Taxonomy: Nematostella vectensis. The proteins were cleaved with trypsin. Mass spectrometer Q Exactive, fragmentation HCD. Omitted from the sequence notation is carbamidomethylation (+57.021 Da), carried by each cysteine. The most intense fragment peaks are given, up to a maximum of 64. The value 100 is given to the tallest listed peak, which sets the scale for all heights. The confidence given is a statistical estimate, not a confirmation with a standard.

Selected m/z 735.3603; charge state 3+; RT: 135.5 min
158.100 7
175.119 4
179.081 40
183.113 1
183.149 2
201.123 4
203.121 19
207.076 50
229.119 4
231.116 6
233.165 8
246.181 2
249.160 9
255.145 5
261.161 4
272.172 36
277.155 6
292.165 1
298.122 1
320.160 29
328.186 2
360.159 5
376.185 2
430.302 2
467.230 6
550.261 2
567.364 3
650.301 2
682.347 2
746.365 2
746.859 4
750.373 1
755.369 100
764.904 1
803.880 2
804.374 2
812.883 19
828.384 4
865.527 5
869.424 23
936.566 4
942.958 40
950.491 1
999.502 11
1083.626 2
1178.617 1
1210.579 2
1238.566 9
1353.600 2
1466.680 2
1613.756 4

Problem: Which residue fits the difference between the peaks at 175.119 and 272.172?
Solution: With a residue mass of 97.053, proline (P) matches the gap of 97.053.

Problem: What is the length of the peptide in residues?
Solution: Its length is 17 residues.

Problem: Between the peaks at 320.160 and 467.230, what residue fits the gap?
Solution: They sit 147.070 apart, and that matches phenylalanine (F) (residue mass 147.068).

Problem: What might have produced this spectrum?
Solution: [Carbamyl]-YLFIDPLAERDTYYEPR
Confidence: 0.85
Next best: none

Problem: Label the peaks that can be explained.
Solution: y_1 175.119, a_1 179.081, ID-CO internal 201.123, b_1 207.076, ID internal 229.119, LF-CO internal 233.165, y_2-NH3 255.145, LF internal 261.161, y_2 272.172, a_2 292.165, b_2 320.160, FID internal 376.185, b_3 467.230, y_8²⁺ 550.261, y_10²⁺ 650.301, PLAERD internal 682.347, y_12-H2O²⁺ 746.365, y_12-NH3²⁺ 746.859, y_12²⁺ 755.369, y_13-H2O²⁺ 803.880, y_13-NH3²⁺ 804.374, y_13²⁺ 812.883, y_6 828.384, y_14²⁺ 869.424, y_15²⁺ 942.958, y_16²⁺ 999.502

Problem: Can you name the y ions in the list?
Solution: y1, y2, y6, y8, y10, y12, y13, y14, y15 and y16.